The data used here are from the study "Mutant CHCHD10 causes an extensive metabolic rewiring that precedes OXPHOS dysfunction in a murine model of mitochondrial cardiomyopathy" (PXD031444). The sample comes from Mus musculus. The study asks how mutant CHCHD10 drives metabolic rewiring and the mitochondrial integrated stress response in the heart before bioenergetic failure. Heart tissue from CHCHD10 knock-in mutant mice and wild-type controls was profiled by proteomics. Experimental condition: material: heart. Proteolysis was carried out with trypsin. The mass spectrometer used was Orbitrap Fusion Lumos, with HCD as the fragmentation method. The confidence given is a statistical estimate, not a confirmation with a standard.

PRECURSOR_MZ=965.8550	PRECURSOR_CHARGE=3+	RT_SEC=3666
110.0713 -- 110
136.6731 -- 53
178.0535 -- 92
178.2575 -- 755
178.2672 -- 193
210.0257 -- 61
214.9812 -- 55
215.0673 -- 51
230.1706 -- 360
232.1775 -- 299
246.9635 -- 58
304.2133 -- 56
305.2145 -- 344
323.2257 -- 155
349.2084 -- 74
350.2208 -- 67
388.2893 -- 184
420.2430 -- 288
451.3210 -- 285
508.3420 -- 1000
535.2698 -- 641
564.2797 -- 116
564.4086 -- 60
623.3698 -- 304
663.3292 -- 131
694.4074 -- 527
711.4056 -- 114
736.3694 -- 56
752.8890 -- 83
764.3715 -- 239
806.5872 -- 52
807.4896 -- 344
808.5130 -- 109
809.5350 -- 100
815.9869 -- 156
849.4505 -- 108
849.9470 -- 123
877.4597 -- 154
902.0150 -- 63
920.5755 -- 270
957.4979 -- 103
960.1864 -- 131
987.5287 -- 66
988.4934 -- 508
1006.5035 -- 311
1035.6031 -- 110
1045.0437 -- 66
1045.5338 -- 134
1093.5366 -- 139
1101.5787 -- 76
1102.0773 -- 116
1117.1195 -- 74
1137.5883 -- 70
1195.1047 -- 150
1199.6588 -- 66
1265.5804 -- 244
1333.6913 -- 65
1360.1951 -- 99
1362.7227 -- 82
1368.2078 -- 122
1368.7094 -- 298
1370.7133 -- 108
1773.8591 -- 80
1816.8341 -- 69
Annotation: y1 +K[+304.2071] = 451.32, y2 +G = 508.34, y3 +D = 623.37, y4 +A = 694.41, y5 +I = 807.49, y6 +I = 920.58, y7 +D = 1035.60, y9++ +K[+304.2071]Y = 815.99, y11++ +GD = 902.02, y15++ = 1117.12, b1 +[+304.2071]-D = 420.24, b2 +D = 535.27, b3 +Q = 663.33, b4 +T = 764.37, b5 +L = 877.46, b6 +E = 1006.50, b7 +S = 1093.54, b9 +GD = 1265.58, b10++ +K[+304.2071] = 849.45, b12++ +YD = 988.49, b13++ +I = 1045.04, b14++ +I = 1101.58, precursor-NH3+++ = 960.19, int(DK[+304.2071]Y) = 711.41, tag ion = 305.21, b10++ M+1 = 849.95, b14++ M+1 = 1102.08
Leading candidate: [+304.2071]-DDQTLESGDK[+304.2071]YDIIADGK[+304.2071]
P(correct): 99%
Competing matches: none
Modifications: a TMTpro tag on the N-terminus, a TMTpro tag on K10 and a TMTpro tag on K18; Calculated mass: 2894.5331 Da; Mass error: +3.5 ppm; Cleavages seen: 16 of 17; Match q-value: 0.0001; Protein match: Titin (Ttn, A2ASS6); Protein positions: 14376-14393; Protein's organism: Mus musculus; Observed mass: 2894.543 Da